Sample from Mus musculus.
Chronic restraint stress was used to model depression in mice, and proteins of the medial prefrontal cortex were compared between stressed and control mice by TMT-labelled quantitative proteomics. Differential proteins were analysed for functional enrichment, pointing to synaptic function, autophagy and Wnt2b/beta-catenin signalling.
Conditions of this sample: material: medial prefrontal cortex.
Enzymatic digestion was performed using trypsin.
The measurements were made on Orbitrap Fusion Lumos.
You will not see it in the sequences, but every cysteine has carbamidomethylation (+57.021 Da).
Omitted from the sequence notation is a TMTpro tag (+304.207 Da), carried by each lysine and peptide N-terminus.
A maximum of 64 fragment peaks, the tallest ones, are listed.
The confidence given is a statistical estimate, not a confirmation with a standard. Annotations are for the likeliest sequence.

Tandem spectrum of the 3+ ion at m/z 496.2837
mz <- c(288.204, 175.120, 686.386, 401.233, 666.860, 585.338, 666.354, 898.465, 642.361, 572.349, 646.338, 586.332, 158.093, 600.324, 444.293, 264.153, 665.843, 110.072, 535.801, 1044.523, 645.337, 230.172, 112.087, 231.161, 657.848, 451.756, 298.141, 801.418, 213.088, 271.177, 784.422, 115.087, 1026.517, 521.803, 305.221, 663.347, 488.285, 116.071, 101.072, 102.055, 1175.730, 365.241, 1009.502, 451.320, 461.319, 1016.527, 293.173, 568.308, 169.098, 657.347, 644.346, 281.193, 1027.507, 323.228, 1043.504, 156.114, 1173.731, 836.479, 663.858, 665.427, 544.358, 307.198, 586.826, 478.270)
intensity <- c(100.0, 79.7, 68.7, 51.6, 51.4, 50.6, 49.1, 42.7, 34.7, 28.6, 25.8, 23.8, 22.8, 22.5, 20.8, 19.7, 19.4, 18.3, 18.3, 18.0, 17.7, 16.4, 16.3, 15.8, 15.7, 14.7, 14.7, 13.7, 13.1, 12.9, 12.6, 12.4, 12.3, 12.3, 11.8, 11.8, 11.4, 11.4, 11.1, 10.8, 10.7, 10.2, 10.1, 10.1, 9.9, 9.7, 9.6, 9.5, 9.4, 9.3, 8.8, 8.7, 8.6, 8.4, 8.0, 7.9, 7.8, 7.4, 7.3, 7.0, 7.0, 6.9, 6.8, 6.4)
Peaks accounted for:
Imm-Q: 101.07
Imm-E: 102.06
Imm-R-17: 112.09
y1-17: 158.09
PA internal: 169.10
y1: 175.12
PD internal: 213.09
b1(2+): 231.16
y2-17: 271.18
y2: 288.20
y5(2+): 293.17
PAE internal: 298.14
b4(2+): 401.23
b5(2+): 451.76
b1: 461.32
y4: 488.29
b7(2+): 535.80
y5-17: 568.31
b2-17: 572.35
y5: 585.34
b8(2+): 600.32
y6: 686.39
y7: 801.42
y8: 898.47
y9-17: 1009.50
y9: 1026.52
Candidate peptides:
- RQPDTPAELR, secure, 99%
Mods: only the fixed ones; Molecular formula: C57[13C]7H108N18[15N]2O20; Monoisotopic mass: 1485.8224 Da; Mass error: +4.6 ppm; Matched intensity: 55%; Bond coverage: 9 of 9; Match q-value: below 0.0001; Protein's organism: Mus musculus; Neutral mass: 1485.829 Da; Order not fixed by the main ion series: none